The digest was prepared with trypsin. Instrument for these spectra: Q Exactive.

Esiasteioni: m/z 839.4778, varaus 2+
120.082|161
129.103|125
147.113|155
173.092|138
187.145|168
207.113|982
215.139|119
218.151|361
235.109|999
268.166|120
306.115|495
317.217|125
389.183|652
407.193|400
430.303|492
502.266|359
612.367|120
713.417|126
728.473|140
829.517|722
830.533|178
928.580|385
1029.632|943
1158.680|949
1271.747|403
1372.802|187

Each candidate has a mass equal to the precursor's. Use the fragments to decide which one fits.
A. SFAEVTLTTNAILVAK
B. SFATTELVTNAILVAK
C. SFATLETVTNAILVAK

Best fit: C
For the b and y ions, the match counts are 8 for A, 11 for B and 13 for C.

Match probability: 99%
Annotation: 120.082: F immonium | 129.103: y1-H2O | 147.113: y1 | 173.092: int. AT | 187.145: int. TL-CO | 207.113: a2 | 215.139: int. TL | 218.151: y2 | 235.109: b2 | 317.217: y3 | 389.183: b4-H2O | 407.193: b4 | 430.303: y4 | 502.266: b5-H2O | 713.417: y14-H2O++ | 728.473: y7 | 829.517: y8 | 928.580: y9 | 1029.632: y10 | 1158.680: y11 | 1271.747: y12 | 1372.802: y13